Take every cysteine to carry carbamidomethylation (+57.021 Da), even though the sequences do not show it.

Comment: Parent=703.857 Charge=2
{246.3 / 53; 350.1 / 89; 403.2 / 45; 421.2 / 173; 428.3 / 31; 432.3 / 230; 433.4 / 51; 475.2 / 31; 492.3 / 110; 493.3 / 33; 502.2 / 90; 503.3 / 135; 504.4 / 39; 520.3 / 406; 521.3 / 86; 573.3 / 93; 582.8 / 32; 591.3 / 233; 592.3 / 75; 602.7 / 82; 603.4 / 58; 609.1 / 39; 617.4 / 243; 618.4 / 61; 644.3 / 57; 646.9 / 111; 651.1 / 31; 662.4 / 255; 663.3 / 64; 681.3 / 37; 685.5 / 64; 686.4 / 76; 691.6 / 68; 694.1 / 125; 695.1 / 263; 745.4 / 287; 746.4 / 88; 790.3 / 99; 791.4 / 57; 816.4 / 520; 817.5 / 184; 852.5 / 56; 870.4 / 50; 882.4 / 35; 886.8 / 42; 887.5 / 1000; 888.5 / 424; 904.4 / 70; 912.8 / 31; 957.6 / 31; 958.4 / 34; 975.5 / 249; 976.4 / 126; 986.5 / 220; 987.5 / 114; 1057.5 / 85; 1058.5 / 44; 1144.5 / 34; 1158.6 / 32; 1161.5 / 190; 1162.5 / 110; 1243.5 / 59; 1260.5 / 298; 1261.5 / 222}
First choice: SDFAVAAQNAWVK
Probability: 0.99
PTMs: none
Molecular formula: C64H95N17O19
Calculated mass: 1405.6990 Da
Backbone bonds with an ion: 10 of 12
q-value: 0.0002
From protein: Cytosolic triosephosphate isomerase (KP509_34G073300, A0A8T2QML5)
Protein's organism: Ceratopteris richardii
Precursor neutral mass: 1405.699 Da
Order not fixed by the main ion series: S1-F3
Peak annotations: 246.3 [y2], 350.1 [b3], 403.2 [b4-H2O], 421.2 [b4], 432.3 [y3], 433.4 [y3 isotope], 492.3 [a5], 502.2 [b5-H2O], 503.3 [y4], 504.4 [y4 isotope], 520.3 [b5], 521.3 [b5 isotope], 573.3 [b6-H2O], 591.3 [b6], 592.3 [b6 isotope], 617.4 [y5], 618.4 [y5 isotope], 644.3 [b7-H2O], 662.4 [b7], 663.3 [b7 isotope], 695.1 [prec-H2O++], 745.4 [y6], 746.4 [y6 isotope], 790.3 [b8], 791.4 [b8 isotope], 816.4 [y7], 817.5 [y7 isotope], 870.4 [y8-NH3], 887.5 [y8], 888.5 [y8 isotope], 904.4 [b9], 957.6 [b10-H2O], 958.4 [b10-NH3], 975.5 [b10], 976.4 [b10 isotope], 986.5 [y9], 987.5 [y9 isotope], 1057.5 [y10], 1058.5 [y10 isotope], 1144.5 [b11-NH3], 1161.5 [b11], 1162.5 [b11 isotope], 1243.5 [b12-NH3], 1260.5 [b12], 1261.5 [b12 isotope]

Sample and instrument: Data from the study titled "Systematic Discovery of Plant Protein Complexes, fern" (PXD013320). Organism(s): Ceratopteris richardii. Experimental condition: run type: fraction series; material: frond extract; extract: native extract, size exclusion chromatography. The protease here was trypsin. Data were collected on Orbitrap Fusion. The fragment scans are low resolution (about ±0.5 m/z).